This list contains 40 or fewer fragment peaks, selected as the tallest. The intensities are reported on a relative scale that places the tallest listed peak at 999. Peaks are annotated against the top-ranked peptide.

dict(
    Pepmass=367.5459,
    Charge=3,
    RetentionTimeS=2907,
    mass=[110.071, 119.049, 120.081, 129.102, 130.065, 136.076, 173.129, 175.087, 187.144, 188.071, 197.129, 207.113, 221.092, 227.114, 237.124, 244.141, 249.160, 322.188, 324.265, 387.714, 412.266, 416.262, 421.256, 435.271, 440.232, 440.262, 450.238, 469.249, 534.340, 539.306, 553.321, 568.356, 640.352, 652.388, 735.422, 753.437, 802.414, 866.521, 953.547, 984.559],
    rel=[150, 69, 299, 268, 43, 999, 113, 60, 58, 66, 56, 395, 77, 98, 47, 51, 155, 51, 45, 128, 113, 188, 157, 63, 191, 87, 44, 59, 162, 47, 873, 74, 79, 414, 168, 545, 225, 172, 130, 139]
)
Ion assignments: 110.07 -> immonium H | 136.08 -> immonium Y | 207.11 -> a(2) | 416.26 -> y(3) | 553.32 -> y(4) | 652.39 -> y(5) | 735.42 -> y(6)-H2O | 753.44 -> y(6) | 866.52 -> y(7)
Best candidate: AYLTVHQRI
Probability: 99%
Elemental formula: C50H81N15O13
Mass error: +1.9 ppm
Share of listed intensity explained: 55%
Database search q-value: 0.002
Stretches of unproven order: A1-Y2, Q7-I9
Further peaks fit a co-eluting peptide: SRPVKLFRV, charge 3, m/z 367.90; its peaks: 244.14 -> b(2) | 421.26 -> y(3) | 440.26 -> b(4) | 534.34 -> y(4) | 568.36 -> b(5)

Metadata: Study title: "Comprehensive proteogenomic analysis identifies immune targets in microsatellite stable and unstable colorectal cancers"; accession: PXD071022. The sample material stems from Homo sapiens. Sample conditions: material: primary tumor tissue (colon); clinical group: colorectal adenocarcinoma; extract: HLA class I peptides (W6/32 immunoprecipitation). Digestion enzyme: none used. Acquisition was done on Orbitrap Ascend.